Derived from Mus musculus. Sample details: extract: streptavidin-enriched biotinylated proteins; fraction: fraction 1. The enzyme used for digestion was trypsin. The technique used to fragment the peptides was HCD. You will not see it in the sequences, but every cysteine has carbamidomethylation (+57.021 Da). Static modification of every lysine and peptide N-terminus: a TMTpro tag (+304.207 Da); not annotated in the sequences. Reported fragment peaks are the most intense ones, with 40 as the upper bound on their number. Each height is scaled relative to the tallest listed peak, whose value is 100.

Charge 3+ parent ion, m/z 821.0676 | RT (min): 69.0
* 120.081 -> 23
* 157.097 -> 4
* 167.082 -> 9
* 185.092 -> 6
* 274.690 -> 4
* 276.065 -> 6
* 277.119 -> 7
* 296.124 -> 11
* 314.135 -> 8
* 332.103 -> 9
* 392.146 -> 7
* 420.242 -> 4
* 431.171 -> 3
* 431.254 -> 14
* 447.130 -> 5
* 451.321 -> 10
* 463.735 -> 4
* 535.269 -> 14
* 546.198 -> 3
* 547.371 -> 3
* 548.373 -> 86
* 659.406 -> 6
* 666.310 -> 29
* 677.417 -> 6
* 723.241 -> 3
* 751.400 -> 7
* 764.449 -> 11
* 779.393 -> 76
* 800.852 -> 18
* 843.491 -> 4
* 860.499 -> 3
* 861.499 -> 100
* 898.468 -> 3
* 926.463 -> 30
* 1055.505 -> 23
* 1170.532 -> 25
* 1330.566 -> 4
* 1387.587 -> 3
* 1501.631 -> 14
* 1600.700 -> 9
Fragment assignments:
F immonium: 120.081
int(PS-CO): 157.097
int(PS-H2O): 167.082
int(PS): 185.092
y2++: 274.690
int(DC): 276.065
int(FE): 277.119
int(PSE-H2O): 296.124
int(PSE): 314.135
int(CGN): 332.103
int(FED): 392.146
b1+: 420.242
int(CGNV): 431.171
y5++: 431.254
int(DCGN): 447.130
y1+: 451.321
b2+: 535.269
y2+: 548.373
y3-H2O+: 659.406
b3+: 666.310
y3+: 677.417
a4+: 751.400
y4+: 764.449
b4+: 779.393
y5-H2O+: 843.491
y5+: 861.499
a5+: 898.468
b5+: 926.463
b6+: 1055.505
b7+: 1170.532
b8+: 1330.566
b9+: 1387.587
b10+: 1501.631
b11+: 1600.700
Candidate peptides:
#1 DDMIFEDCGNVPSEPK (very strong)
PTMs: only the fixed ones
Formula: C93[13C]14H167N21[15N]4O36S2
Calculated monoisotopic mass: 2460.1798 Da
Mass error: +0.5 ppm
Matched intensity: 94%
Taxon: Mus musculus